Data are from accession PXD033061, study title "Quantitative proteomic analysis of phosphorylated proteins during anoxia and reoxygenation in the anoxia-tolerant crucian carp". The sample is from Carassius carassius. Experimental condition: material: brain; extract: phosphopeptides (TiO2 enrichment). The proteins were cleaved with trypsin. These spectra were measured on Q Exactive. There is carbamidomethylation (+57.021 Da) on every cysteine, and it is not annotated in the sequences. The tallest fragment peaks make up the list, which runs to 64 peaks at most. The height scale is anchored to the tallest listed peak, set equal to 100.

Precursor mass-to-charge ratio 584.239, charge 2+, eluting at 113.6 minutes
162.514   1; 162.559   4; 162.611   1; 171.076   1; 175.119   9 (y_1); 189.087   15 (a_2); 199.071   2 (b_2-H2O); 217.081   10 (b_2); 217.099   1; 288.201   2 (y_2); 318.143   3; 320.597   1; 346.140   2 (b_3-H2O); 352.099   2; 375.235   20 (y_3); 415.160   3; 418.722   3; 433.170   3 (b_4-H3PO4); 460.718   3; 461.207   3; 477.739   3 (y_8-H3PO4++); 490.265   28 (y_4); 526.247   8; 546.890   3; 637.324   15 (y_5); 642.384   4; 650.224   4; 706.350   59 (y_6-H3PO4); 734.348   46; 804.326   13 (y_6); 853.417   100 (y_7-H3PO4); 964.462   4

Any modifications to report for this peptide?
Yes. To report: phosphorylation on S4.

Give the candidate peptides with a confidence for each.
{"DTFS[Phospho]FDSIR": "secure, 99%"}

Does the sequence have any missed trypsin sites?
Missed sites: 0.

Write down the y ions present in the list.
y1, y2, y3, y4, y5 and y6.

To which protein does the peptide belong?
Microtubule-associated protein 1B-like (LOC113049537, A0A6P6K7B5, Carassius auratus), residues 1142 to 1150.

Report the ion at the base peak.
The m/z 853.417 peak is y_7-H3PO4, meaning the last 7 residues (FSFDSIR), charge 1+ after loss of phosphoric acid.